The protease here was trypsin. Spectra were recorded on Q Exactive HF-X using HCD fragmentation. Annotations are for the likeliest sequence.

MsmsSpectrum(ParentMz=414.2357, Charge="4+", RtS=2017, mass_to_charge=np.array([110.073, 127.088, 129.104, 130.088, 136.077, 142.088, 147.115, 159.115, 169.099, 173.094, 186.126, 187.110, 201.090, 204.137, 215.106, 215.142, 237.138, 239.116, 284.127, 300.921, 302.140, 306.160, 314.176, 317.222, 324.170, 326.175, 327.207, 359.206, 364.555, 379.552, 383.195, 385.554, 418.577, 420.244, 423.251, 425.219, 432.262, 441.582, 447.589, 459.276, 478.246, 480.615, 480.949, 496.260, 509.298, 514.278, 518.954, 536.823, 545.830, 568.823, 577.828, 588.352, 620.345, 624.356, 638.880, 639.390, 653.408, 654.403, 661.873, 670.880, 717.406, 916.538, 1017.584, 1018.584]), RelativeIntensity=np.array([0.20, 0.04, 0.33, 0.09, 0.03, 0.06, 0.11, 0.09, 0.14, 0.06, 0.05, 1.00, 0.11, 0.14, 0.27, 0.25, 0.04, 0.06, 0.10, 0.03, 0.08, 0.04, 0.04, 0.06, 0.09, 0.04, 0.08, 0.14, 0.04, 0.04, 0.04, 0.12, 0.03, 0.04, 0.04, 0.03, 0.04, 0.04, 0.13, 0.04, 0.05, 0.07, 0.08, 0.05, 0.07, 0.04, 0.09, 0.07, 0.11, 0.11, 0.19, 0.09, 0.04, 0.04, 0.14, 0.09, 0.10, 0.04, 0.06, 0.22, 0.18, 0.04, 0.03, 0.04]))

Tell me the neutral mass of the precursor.
1652.914 Da, i.e. (m/z − 1.00728) × 4.

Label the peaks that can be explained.
147.115 [y(1) +K], 204.137 [y(2) +G], 317.222 [y(3) +I], 159.115 [y(3)++], 620.345 [y(6) +GM[Oxidation]V], 717.406 [y(7) +P], 359.206 [y(7)++], 423.251 [y(8)++ +K], 916.538 [y(9) +A], 1017.584 [y(10) +T], 509.298 [y(10)++], 577.828 [y(11)++ +H], 385.554 [y(11)+++], 418.577 [y(12)+++ +V], 670.880 [y(13)++ +S], 447.589 [y(13)+++], 480.615 [y(14)+++ +V], 518.954 [y(15)+++ +D], 215.106 [b(2) +VD], 314.176 [b(3) +V], 129.104 [y(1)-H2O], 130.088 [y(1)-NH3], 186.126 [y(2)-H2O], 653.408 [y(7)-CH4SO], 327.207 [y(7)-CH4SO++], 545.830 [y(11)-CH4SO++], 568.823 [y(11)-H2O++], 638.880 [y(13)-CH4SO++], 661.873 [y(13)-H2O++], 383.195 [b(4)-H2O], 187.110 [a(2)], 173.094 [int. TA], 237.138 [int. VH], 239.116 [int. HT], 284.127 [int. DVS-H2O], 302.140 [int. DVS], 306.160 [int. SVH-H2O], 324.170 [int. SVH], 425.219 [int. SVHT], 514.278 [int. PGM[Oxidation]VI], 110.073 [imm(H)], 480.949 [y(14)+++ iso1], 1018.584 [y(10) iso1]

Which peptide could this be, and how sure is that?
VDVSVHTAKPGM[Oxidation]VIGK
How sure: 99%
Competing matches: none close